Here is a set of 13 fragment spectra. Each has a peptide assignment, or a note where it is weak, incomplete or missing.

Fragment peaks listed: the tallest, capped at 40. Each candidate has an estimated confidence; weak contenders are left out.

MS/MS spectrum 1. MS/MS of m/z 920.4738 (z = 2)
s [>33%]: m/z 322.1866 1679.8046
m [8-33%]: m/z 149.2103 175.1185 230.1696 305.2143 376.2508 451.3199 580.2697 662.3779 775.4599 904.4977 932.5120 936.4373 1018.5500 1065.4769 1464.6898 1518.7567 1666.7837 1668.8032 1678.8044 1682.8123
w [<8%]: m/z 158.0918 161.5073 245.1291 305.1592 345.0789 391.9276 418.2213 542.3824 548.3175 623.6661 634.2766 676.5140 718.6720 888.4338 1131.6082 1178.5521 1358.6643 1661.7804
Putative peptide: [TMTpro]-AGTQIENIEE[Methyl]DFR
Probability correct: 45%
Not ruled out: [TMTpro]-AGTQIENIEED[Methyl]FR (prob. 40%)
Localization is not certain.
Assignments under the best match:
m/z 158.0918: y1-NH3
m/z 175.1185: y1
m/z 305.1592: y2-NH3
m/z 305.2143: tag ion
m/z 322.1866: y2
m/z 376.2508: b1
m/z 580.2697: y4
m/z 662.3779: b4
m/z 775.4599: b5
m/z 904.4977: b6
m/z 936.4373: y7
m/z 1018.5500: b7
m/z 1065.4769: y8
m/z 1178.5521: y9
m/z 1464.6898: y12
m/z 1518.7567: b11

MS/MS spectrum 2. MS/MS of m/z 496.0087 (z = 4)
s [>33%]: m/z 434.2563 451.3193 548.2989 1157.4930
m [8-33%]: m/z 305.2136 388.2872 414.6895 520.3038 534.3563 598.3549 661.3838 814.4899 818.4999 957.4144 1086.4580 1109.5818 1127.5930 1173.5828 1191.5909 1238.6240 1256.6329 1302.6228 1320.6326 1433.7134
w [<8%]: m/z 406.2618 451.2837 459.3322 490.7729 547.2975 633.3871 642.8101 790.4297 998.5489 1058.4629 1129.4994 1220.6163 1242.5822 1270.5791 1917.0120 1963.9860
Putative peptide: no reliable match

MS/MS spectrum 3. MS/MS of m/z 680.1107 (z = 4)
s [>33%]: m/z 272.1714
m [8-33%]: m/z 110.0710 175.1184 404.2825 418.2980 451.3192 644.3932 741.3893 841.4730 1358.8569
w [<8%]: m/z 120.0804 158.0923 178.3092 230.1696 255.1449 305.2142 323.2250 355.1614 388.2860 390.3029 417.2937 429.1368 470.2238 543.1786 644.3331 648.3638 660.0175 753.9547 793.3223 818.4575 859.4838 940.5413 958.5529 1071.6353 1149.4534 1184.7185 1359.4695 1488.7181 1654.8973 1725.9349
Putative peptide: [+304.2071]-IPEQSVLLLHAC[+45.9877]AHNPTGVDPR
Probability correct: 90%
Assignments:
m/z 110.0710: imm H
m/z 158.0923: y1-NH3
m/z 175.1184: y1
m/z 255.1449: y2-NH3
m/z 272.1714: y2
m/z 305.2142: tag ion
m/z 355.1614: int PEQ
m/z 390.3029: a1
m/z 418.2980: b1
m/z 429.1368: int HAC[+45.9877]A
m/z 470.2238: int PTGVD
m/z 644.3331: y6
m/z 644.3932: b3
m/z 741.3893: y7
m/z 841.4730: b5-H2O
m/z 859.4838: b5
m/z 940.5413: b6-H2O
m/z 958.5529: b6
m/z 1071.6353: b7
m/z 1184.7185: b8
m/z 1654.8973: b12
m/z 1725.9349: b13

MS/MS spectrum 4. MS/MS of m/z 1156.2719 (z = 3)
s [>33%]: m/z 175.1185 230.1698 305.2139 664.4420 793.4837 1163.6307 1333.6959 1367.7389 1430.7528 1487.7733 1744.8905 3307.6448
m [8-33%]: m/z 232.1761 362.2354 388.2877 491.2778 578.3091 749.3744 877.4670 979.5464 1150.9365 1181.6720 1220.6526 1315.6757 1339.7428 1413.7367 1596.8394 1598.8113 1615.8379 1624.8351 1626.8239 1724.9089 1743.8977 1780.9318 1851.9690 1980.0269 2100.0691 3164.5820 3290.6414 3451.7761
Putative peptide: [TMTpro]-GESGNK[TMTpro]GEP[Oxidation]GSVGAQGPP[Oxidation]GPSGEEGK[TMTpro]R
Probability correct: 70%
Assignments:
m/z 175.1185: y1
m/z 305.2139: tag ion
m/z 362.2354: b1
m/z 491.2778: b2
m/z 578.3091: b3
m/z 664.4420: y3
m/z 749.3744: b5
m/z 793.4837: y4
m/z 979.5464: y6
m/z 1163.6307: y8
m/z 1181.6720: b6
m/z 1220.6526: y9
m/z 1333.6959: y10
m/z 1339.7428: a8
m/z 1367.7389: b8
m/z 1413.7367: y11-NH3
m/z 1430.7528: y11
m/z 1487.7733: y12
m/z 1596.8394: a11
m/z 1598.8113: y13-NH3
m/z 1615.8379: y13
m/z 1624.8351: b11
m/z 1743.8977: y15
m/z 1780.9318: b13
m/z 1851.9690: b14
m/z 1980.0269: b15
m/z 2100.0691: y19

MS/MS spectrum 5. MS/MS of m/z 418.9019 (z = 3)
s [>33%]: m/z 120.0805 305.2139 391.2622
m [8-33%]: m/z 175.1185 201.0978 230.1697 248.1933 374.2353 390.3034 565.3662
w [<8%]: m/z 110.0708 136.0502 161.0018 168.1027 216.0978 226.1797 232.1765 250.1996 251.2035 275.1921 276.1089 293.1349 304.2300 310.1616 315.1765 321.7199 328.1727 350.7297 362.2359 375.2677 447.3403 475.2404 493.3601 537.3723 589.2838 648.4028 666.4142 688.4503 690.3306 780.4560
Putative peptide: [TMTpro]-LFTNFH[Oxidation]R
Probability correct: 75%
Assignments:
m/z 110.0708: imm H
m/z 120.0805: imm F
m/z 175.1185: y1
m/z 305.2139: tag ion
m/z 310.1616: y2-H2O
m/z 328.1727: y2
m/z 390.3034: a1
m/z 475.2404: y3
m/z 537.3723: a2
m/z 565.3662: b2
m/z 589.2838: y4
m/z 648.4028: b3-H2O
m/z 666.4142: b3
m/z 690.3306: y5
m/z 780.4560: b4

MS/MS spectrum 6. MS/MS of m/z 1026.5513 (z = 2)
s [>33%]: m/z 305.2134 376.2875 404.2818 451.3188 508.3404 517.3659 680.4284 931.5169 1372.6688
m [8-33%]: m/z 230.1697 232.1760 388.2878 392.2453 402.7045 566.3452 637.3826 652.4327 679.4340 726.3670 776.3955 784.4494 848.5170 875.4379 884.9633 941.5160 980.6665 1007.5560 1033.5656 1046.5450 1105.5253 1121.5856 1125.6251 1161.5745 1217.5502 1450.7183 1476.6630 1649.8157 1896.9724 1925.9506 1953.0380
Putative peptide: [TMTpro]-VLYPNDN[Deamidated]FFEGK[TMTpro]
Probability correct: 99%
Assignments:
m/z 305.2134: tag ion
m/z 376.2875: a1
m/z 404.2818: b1
m/z 451.3188: y1
m/z 508.3404: y2
m/z 517.3659: b2
m/z 637.3826: y3
m/z 652.4327: a3
m/z 680.4284: b3
m/z 784.4494: y4
m/z 931.5169: y5
m/z 1046.5450: y6
m/z 1121.5856: b7
m/z 1161.5745: y7
m/z 1372.6688: y9

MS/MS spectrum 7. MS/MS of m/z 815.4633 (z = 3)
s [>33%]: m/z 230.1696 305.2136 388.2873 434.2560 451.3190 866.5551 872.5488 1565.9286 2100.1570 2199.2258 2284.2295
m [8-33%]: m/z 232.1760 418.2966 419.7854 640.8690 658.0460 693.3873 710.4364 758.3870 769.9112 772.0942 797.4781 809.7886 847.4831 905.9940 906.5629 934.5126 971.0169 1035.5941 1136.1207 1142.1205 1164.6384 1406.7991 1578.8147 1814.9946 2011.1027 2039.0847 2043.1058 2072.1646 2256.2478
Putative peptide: [TMTpro]-EK[TMTpro]PSTEEEK[TMTpro]EVGGL
Probability correct: 99%
Assignments:
m/z 305.2136: tag ion
m/z 434.2560: b1
m/z 640.8690: b6++
m/z 769.9112: b8++
m/z 809.7886: prec-NH3+++
m/z 866.5551: b2
m/z 906.5629: y6
m/z 1035.5941: y7
m/z 1164.6384: y8
m/z 1578.8147: y12
m/z 2011.1027: y13
m/z 2072.1646: a10
m/z 2100.1570: b10
m/z 2199.2258: b11
m/z 2256.2478: b12

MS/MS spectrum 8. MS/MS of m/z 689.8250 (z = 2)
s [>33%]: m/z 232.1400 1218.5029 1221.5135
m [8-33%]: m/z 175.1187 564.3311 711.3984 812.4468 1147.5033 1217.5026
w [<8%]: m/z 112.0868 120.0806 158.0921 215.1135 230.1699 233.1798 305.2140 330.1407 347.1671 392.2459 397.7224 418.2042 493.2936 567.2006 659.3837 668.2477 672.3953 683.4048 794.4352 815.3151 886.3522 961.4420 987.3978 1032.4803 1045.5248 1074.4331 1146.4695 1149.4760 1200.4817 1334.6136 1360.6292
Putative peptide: [+304.2071]-STAFTC[+45.9877]AN[+0.9840]GR
Probability correct: 90%
Assignments:
m/z 112.0868: imm R-NH3
m/z 120.0806: imm F
m/z 158.0921: y1-NH3
m/z 175.1187: y1
m/z 215.1135: y2-NH3
m/z 232.1400: y2
m/z 305.2140: tag ion
m/z 330.1407: y3-NH3
m/z 347.1671: y3
m/z 392.2459: b1
m/z 418.2042: y4
m/z 493.2936: b2
m/z 564.3311: b3
m/z 567.2006: y5
m/z 668.2477: y6
m/z 683.4048: a4
m/z 711.3984: b4
m/z 794.4352: b5-H2O
m/z 812.4468: b5
m/z 815.3151: y7
m/z 886.3522: y8
m/z 961.4420: b6
m/z 987.3978: y9
m/z 1032.4803: b7
m/z 1147.5033: b8

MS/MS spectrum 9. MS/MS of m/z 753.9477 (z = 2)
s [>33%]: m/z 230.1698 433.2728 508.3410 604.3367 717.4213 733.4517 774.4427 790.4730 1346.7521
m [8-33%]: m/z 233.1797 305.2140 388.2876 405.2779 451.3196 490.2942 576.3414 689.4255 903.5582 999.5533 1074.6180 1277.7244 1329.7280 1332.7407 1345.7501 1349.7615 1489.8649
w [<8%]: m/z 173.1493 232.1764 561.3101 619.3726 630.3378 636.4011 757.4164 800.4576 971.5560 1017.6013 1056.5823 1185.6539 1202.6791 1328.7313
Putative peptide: [TMTpro]-QGNIGPQGK[TMTpro]
Probability correct: 99%
Assignments:
m/z 305.2140: tag ion
m/z 405.2779: a1
m/z 433.2728: b1
m/z 451.3196: y1
m/z 490.2942: b2
m/z 508.3410: y2
m/z 576.3414: a3
m/z 604.3367: b3
m/z 619.3726: y3-NH3
m/z 636.4011: y3
m/z 689.4255: a4
m/z 717.4213: b4
m/z 733.4517: y4
m/z 757.4164: b5-NH3
m/z 774.4427: b5
m/z 790.4730: y5
m/z 903.5582: y6
m/z 971.5560: a7
m/z 999.5533: b7
m/z 1017.6013: y7
m/z 1056.5823: b8
m/z 1074.6180: y8

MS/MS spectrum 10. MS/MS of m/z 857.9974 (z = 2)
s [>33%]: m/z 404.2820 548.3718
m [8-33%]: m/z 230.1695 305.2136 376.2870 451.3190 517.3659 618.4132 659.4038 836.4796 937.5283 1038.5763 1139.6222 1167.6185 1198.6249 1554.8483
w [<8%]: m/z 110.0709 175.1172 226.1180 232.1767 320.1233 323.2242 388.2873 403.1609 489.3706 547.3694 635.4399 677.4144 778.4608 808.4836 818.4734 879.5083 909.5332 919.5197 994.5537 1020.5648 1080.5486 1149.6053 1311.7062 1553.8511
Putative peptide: [TMTpro]-VITW[Dioxidation]TTEPK[TMTpro]
Probability correct: 90%
Assignments:
m/z 305.2136: tag ion
m/z 320.1233: int TW[Dioxidation]
m/z 376.2870: a1
m/z 404.2820: b1
m/z 451.3190: y1
m/z 489.3706: a2
m/z 517.3659: b2
m/z 548.3718: y2
m/z 618.4132: b3
m/z 659.4038: y3-H2O
m/z 677.4144: y3
m/z 778.4608: y4
m/z 808.4836: a4
m/z 818.4734: b4-H2O
m/z 836.4796: b4
m/z 879.5083: y5
m/z 909.5332: a5
m/z 919.5197: b5-H2O
m/z 937.5283: b5
m/z 1020.5648: b6-H2O
m/z 1038.5763: b6
m/z 1080.5486: y6-NH3
m/z 1139.6222: a7
m/z 1149.6053: b7-H2O
m/z 1167.6185: b7
m/z 1198.6249: y7
m/z 1311.7062: y8

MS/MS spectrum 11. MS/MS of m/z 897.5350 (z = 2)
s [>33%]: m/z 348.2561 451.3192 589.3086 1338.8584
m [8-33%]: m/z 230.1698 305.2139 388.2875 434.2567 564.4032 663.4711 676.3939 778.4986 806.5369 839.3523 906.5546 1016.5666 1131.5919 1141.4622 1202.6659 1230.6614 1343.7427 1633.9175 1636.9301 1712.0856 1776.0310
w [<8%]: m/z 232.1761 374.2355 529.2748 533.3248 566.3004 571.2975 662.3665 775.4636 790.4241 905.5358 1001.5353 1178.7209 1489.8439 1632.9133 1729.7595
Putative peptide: [+304.2071]-C[+47.9847]K[+304.2071]QDVLK[+304.2071]
Probability correct: 40%
Assignments:
m/z 305.2139: tag ion
m/z 451.3192: y1
m/z 564.4032: y2
m/z 566.3004: b4++
m/z 663.4711: y3
m/z 676.3939: int K[+304.2071]QD
m/z 775.4636: int K[+304.2071]QDV
m/z 778.4986: y4
m/z 906.5546: y5
m/z 1016.5666: b3
m/z 1131.5919: b4
m/z 1202.6659: a5
m/z 1230.6614: b5
m/z 1338.8584: y6
m/z 1343.7427: b6

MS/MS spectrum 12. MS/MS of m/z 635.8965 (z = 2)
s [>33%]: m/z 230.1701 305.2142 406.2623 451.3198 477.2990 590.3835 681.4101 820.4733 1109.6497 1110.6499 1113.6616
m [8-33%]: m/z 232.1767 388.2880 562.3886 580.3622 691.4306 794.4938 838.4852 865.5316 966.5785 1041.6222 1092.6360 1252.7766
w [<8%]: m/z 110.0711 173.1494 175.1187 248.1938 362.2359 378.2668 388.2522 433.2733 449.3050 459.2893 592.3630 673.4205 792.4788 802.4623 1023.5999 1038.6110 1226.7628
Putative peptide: [TMTpro]-TALNGGK[TMTpro] with an M+2 precursor
Probability correct: 75%
Assignments:
m/z 305.2142: tag ion
m/z 378.2668: a1
m/z 406.2623: b1
m/z 449.3050: a2
m/z 451.3198: y1
m/z 459.2893: b2-H2O
m/z 477.2990: b2
m/z 562.3886: a3
m/z 590.3835: b3

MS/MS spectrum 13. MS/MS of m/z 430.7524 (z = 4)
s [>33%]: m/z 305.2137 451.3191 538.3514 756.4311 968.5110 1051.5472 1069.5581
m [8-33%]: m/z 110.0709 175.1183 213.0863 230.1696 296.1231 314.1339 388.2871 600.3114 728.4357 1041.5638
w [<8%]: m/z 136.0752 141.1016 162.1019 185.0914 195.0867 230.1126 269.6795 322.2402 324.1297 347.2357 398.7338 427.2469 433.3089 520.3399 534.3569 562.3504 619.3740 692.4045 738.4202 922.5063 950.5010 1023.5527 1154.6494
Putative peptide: K[TMTpro]EGHPDTLSK[TMTpro]
Probability correct: 70%
Not ruled out: [TMTpro]-KEGHPDTLSK[TMTpro] (prob. 25%)
Localization is not certain.
Assignments under the best match:
m/z 110.0709: imm H
m/z 185.0914: int PD-CO
m/z 195.0867: int GH
m/z 213.0863: int PD
m/z 269.6795: y2++
m/z 296.1231: int PDT-H2O
m/z 305.2137: tag ion
m/z 314.1339: int PDT
m/z 324.1297: int EGH
m/z 427.2469: b5++
m/z 433.3089: y1-H2O
m/z 451.3191: y1
m/z 520.3399: y2-H2O
m/z 534.3569: a2
m/z 538.3514: y2
m/z 562.3504: b2
m/z 619.3740: b3
m/z 728.4357: a4
m/z 738.4202: b4-H2O
m/z 756.4311: b4
m/z 950.5010: b6-H2O
m/z 968.5110: b6
m/z 1041.5638: a7
m/z 1051.5472: b7-H2O
m/z 1069.5581: b7

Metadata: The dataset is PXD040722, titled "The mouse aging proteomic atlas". Sample species: Mus musculus. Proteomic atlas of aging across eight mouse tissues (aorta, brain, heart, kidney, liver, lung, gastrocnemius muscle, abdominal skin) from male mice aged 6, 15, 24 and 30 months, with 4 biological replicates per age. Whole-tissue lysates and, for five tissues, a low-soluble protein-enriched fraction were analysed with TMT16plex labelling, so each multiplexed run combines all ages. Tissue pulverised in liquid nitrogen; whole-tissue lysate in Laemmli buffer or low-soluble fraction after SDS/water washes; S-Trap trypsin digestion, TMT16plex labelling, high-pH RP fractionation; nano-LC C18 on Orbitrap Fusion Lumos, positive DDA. Proteins were proteolysed with trypsin. The peptides were measured on Orbitrap Fusion Lumos.